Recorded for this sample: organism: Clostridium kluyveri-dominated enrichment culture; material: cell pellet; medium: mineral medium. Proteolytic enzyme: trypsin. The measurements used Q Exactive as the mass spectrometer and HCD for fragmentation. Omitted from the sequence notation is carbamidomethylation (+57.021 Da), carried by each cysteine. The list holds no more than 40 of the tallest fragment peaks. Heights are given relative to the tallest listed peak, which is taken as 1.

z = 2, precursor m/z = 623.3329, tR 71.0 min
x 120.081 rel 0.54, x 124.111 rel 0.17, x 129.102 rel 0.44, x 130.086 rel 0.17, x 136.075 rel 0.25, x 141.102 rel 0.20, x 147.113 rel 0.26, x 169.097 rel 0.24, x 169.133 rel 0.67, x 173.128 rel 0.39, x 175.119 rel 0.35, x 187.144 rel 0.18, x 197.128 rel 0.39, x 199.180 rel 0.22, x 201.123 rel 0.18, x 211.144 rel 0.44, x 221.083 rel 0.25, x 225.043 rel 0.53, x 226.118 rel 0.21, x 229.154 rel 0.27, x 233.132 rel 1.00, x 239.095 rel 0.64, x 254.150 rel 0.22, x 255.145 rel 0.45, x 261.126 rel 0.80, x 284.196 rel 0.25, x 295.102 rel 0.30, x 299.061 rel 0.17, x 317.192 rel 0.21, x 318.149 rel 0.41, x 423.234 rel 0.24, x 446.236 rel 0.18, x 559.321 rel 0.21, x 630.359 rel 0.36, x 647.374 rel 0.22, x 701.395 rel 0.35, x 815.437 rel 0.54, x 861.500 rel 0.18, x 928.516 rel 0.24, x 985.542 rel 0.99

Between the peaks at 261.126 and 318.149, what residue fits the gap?
Delta = 57.023; match: glycine (G) (residue mass 57.021).

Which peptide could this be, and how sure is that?
M[Oxidation]LGLNAAIEAAR (prob. 99%)

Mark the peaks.
175.119 = y(1), 197.128 = b(2)-CH4SO, 233.132 = a(2), 254.150 = b(3)-CH4SO, 261.126 = b(2), 284.196 = internal LGL, 317.192 = y(3), 318.149 = b(3), 446.236 = y(4), 559.321 = y(5), 630.359 = y(6), 701.395 = y(7), 815.437 = y(8), 928.516 = y(9), 985.542 = y(10)